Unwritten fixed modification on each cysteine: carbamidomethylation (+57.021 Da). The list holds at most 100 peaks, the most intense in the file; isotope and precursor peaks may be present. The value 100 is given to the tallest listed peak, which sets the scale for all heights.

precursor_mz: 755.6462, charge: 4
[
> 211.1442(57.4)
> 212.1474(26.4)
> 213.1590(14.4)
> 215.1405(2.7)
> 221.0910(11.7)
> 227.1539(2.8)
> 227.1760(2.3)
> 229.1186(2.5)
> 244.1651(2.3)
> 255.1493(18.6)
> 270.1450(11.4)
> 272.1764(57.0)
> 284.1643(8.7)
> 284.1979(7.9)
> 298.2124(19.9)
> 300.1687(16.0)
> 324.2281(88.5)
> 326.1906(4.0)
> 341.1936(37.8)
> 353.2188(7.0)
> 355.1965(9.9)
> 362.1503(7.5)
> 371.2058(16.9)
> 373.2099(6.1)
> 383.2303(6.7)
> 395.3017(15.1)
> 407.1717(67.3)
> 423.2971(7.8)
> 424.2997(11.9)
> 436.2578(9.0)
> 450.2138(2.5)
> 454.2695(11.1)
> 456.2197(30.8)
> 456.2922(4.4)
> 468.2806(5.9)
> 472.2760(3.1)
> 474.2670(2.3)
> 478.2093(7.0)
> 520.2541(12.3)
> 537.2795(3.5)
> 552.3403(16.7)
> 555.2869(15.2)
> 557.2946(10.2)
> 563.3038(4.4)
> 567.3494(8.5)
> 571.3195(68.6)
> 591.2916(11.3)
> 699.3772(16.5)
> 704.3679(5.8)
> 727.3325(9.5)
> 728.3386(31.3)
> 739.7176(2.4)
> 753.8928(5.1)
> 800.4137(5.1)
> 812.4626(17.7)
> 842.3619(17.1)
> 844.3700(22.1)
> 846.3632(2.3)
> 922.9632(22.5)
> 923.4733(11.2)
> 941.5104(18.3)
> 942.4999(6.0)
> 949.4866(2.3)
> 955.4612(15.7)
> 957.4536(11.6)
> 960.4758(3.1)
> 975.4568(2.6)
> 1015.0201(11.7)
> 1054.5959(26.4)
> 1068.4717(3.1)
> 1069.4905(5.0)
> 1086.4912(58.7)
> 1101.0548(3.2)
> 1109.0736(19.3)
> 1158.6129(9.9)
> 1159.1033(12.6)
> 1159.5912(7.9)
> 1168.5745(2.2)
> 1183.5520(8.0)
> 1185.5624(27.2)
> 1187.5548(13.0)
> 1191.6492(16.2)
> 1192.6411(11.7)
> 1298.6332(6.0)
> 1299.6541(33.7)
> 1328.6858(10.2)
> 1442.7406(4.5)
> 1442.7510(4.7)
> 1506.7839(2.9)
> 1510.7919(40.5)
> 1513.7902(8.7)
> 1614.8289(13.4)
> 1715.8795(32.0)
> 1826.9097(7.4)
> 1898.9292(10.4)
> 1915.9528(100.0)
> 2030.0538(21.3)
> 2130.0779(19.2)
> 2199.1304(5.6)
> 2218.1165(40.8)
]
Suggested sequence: GYWIAIVSTIAETTANHHLELQPGLER - 99%
Molecular formula: C136H211N37O41
Precursor error: -0.2 ppm
Share of listed intensity explained: 40%
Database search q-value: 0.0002
From protein: Rab GDP dissociation inhibitor (BJF96_g142, A0A2J8CHB7)
Measured neutral mass: 3018.556 Da
Residues the ladder does not order: G1-Y2, G24-R27
Fragment annotation: 1915.9528 -> y17; 571.3195 -> y5; 407.1717 -> b3; 341.1936 -> y6-H2O^2+; 1715.8795 -> y15; 1054.5959 -> y9; 922.9632 -> y16^2+; 298.2124 -> IAI internal; 1109.0736 -> y20^2+; 2130.0779 -> y19; 941.5104 -> y8; 812.4626 -> y7; 371.2058 -> WIA internal; 699.3772 -> y6; 1191.6492 -> y10; 1614.8289 -> y14; 520.2541 -> b4; 221.0910 -> b2; 1015.0201 -> y18^2+; 591.2916 -> b5; 1898.9292 -> y17-NH3; 1328.6858 -> y11; 1158.6129 -> y21^2+; 1513.7902 -> y13; 284.1979 -> AIV internal; 1826.9097 -> y16-H2O; 373.2099 -> STIA internal; 704.3679 -> b6; 2199.1304 -> y20-H2O; 1442.7510 -> y12; 1506.7839 -> b14; 739.7176 -> y20^3+; 474.2670 -> y4; 949.4866 -> y17-H2O^2+

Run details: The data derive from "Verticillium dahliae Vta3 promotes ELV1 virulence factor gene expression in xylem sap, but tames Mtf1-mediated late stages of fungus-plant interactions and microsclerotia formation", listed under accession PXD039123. The sample material stems from Verticillium dahliae JR2. Proteolytic enzyme: trypsin. MS instrument: Q Exactive HF. Charge deconvolution was applied to those fragments whose charge was readable.